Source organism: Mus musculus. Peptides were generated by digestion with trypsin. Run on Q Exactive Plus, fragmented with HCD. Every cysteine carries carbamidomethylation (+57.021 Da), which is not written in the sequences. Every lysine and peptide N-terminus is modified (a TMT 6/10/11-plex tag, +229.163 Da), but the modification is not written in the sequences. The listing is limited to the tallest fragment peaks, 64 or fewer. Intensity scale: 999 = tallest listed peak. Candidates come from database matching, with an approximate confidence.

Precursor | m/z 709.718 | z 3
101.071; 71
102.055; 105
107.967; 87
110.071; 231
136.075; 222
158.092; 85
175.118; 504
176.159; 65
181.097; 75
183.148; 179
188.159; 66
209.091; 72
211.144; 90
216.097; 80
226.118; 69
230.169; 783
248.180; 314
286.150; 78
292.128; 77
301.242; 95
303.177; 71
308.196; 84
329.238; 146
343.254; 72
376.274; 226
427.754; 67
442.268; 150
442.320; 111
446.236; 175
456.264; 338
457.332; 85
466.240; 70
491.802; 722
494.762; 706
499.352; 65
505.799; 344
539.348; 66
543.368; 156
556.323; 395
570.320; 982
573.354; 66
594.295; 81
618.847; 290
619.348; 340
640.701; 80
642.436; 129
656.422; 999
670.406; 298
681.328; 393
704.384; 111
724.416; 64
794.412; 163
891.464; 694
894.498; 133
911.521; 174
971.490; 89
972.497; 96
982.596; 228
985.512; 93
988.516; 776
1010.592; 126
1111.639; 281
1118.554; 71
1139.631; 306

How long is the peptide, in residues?
It has 18 residues.

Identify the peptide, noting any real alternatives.
LRGPSGGGVEPPLSQYQR
Chance of being right: 0.99

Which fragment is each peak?
101.071 (Q immonium), 102.055 (E immonium), 136.075 (Y immonium), 158.092 (y1-NH3), 175.118 (y1), 183.148 (PL-CO internal), 211.144 (PL internal), 216.097 (SQ internal), 230.169 (cleaved tag), 286.150 (y2-NH3), 292.128 (QY internal), 303.177 (y2), 308.196 (PPL internal), 343.254 (b1), 427.754 (b7^2), 446.236 (y7^2), 456.264 (b8^2), 466.240 (y3), 494.762 (y8^2), 499.352 (b2), 505.799 (b9^2), 539.348 (b3-NH3), 570.320 (b10^2), 594.295 (y4), 618.847 (b11^2), 619.348 (b11^2 13C), 681.328 (y5), 794.412 (y6), 891.464 (y7), 894.498 (b8-NH3), 911.521 (b8), 971.490 (y8-NH3), 972.497 (y8-NH3 13C), 982.596 (a9), 988.516 (y8), 1010.592 (b9), 1111.639 (a10), 1139.631 (b10)